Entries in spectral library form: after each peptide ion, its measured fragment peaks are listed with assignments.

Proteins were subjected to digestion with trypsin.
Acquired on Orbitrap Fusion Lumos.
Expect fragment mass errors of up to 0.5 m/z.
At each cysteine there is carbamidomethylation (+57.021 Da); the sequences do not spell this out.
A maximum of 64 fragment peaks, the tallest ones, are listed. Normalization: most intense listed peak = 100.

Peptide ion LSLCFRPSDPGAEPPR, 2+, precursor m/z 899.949
m/z=112.1 ab=3;
m/z=115.0 ab=2;
m/z=116.0 ab=3;
m/z=133.1 ab=2;
m/z=141.1 ab=2;
m/z=157.2 ab=2 id=y1-H2O;
m/z=158.1 ab=3 id=y1-NH3;
m/z=173.1 ab=2 id=a2;
m/z=174.1 ab=2;
m/z=175.0 ab=11 id=y1;
m/z=189.1 ab=2;
m/z=199.2 ab=2;
m/z=201.2 ab=4 id=b2;
m/z=227.2 ab=3;
m/z=239.1 ab=2;
m/z=255.2 ab=5 id=y2-NH3;
m/z=272.3 ab=2 id=y2;
m/z=274.1 ab=3;
m/z=280.1 ab=2;
m/z=300.2 ab=2;
m/z=308.3 ab=3;
m/z=309.3 ab=5;
m/z=352.2 ab=15 id=y3-NH3;
m/z=353.1 ab=8;
m/z=355.2 ab=5;
m/z=369.3 ab=45 id=y3;
m/z=370.3 ab=10 id=y3 isotope;
m/z=429.9 ab=3;
m/z=444.1 ab=2;
m/z=455.3 ab=3;
m/z=471.2 ab=4;
m/z=482.9 ab=3;
m/z=497.2 ab=3;
m/z=498.4 ab=4 id=y4;
m/z=515.1 ab=2;
m/z=554.3 ab=2;
m/z=560.1 ab=2;
m/z=602.9 ab=2;
m/z=615.5 ab=2;
m/z=636.3 ab=2;
m/z=651.3 ab=2;
m/z=688.2 ab=2;
m/z=699.4 ab=6;
m/z=701.3 ab=2;
m/z=705.4 ab=3 id=y7-H2O;
m/z=723.3 ab=100 id=y7;
m/z=724.3 ab=62;
m/z=742.0 ab=3;
m/z=749.3 ab=3;
m/z=777.4 ab=8 id=b6;
m/z=778.3 ab=5 id=b6 isotope;
m/z=794.4 ab=3;
m/z=801.3 ab=3;
m/z=812.9 ab=3;
m/z=838.4 ab=2 id=y8;
m/z=854.4 ab=4;
m/z=868.3 ab=3;
m/z=872.3 ab=6;
m/z=883.2 ab=4;
m/z=891.4 ab=6;
m/z=939.6 ab=2;
m/z=1004.3 ab=4;
m/z=1077.3 ab=6;
m/z=1301.4 ab=2
Match confidence: almost certain

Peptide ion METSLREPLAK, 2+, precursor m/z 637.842
m/z=102.1 ab=8;
m/z=104.0 ab=34;
m/z=110.1 ab=11;
m/z=129.2 ab=67 id=y1-H2O;
m/z=130.1 ab=62;
m/z=147.1 ab=81 id=y1;
m/z=167.0 ab=14;
m/z=170.0 ab=7;
m/z=175.1 ab=7;
m/z=183.1 ab=11;
m/z=188.1 ab=41;
m/z=200.1 ab=18 id=y2-H2O;
m/z=201.1 ab=9;
m/z=218.2 ab=66 id=y2;
m/z=226.3 ab=8;
m/z=233.1 ab=72 id=a2;
m/z=244.1 ab=8;
m/z=258.2 ab=10;
m/z=261.1 ab=68 id=b2;
m/z=282.2 ab=7;
m/z=344.3 ab=10;
m/z=360.0 ab=7;
m/z=362.2 ab=12 id=b3;
m/z=398.8 ab=7;
m/z=402.2 ab=7;
m/z=403.2 ab=12;
m/z=415.3 ab=7;
m/z=428.3 ab=68 id=y4;
m/z=455.7 ab=7;
m/z=458.2 ab=10;
m/z=463.9 ab=12;
m/z=472.9 ab=10 id=b8^2+;
m/z=480.1 ab=8;
m/z=499.0 ab=10;
m/z=506.3 ab=16;
m/z=507.8 ab=42 id=y9^2+;
m/z=539.4 ab=9;
m/z=572.3 ab=14 id=y10^2+;
m/z=587.2 ab=20;
m/z=596.6 ab=10;
m/z=619.5 ab=12;
m/z=629.0 ab=24 id=parent-H2O^2+;
m/z=684.3 ab=13;
m/z=695.7 ab=7;
m/z=696.4 ab=9 id=y6-NH3;
m/z=698.2 ab=7;
m/z=701.2 ab=7 id=b6-NH3;
m/z=713.3 ab=15 id=y6;
m/z=716.3 ab=15;
m/z=718.3 ab=19 id=b6;
m/z=769.5 ab=16;
m/z=781.3 ab=11;
m/z=785.4 ab=13;
m/z=797.4 ab=16;
m/z=819.3 ab=22;
m/z=827.1 ab=13;
m/z=847.4 ab=100 id=b7;
m/z=868.5 ab=24;
m/z=873.4 ab=11;
m/z=886.5 ab=18;
m/z=887.4 ab=16;
m/z=913.5 ab=27 id=y8;
m/z=997.5 ab=10 id=y9-NH3;
m/z=1014.6 ab=11 id=y9
Match confidence: almost certain